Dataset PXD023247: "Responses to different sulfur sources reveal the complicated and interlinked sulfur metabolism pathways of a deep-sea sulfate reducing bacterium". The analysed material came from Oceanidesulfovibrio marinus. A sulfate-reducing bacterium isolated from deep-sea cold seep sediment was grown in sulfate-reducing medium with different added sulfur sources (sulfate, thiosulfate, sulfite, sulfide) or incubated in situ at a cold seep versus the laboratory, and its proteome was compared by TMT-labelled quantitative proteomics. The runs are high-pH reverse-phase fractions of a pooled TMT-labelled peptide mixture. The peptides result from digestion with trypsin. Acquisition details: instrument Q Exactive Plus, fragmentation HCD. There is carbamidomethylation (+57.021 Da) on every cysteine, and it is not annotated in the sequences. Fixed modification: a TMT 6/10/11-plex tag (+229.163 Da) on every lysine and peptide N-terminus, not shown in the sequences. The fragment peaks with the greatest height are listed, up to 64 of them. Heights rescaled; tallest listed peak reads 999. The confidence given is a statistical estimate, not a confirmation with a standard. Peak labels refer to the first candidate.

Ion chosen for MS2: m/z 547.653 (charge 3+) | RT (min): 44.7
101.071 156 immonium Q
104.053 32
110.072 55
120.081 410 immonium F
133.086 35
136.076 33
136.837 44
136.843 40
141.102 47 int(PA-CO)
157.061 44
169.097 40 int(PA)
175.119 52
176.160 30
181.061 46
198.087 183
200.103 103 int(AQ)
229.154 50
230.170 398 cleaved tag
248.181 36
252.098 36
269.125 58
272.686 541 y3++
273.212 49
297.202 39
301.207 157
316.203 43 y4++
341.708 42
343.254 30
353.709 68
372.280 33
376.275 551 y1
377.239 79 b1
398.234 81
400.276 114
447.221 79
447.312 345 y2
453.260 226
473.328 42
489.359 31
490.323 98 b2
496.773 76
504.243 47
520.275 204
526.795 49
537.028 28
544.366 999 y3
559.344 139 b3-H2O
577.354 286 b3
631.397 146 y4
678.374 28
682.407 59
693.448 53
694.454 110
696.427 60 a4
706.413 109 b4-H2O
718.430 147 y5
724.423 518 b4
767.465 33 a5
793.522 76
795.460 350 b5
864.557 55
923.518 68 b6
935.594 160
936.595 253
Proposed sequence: FLSFAQSSPAK
P(correct): 99%
Modifications: only the fixed ones
Theoretical neutral mass: 1639.9339 Da
Share of listed intensity explained: 66%
Backbone bonds with an ion: 10 of 10
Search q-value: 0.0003
Measured neutral mass: 1639.937 Da
Order not fixed by the main ion series: none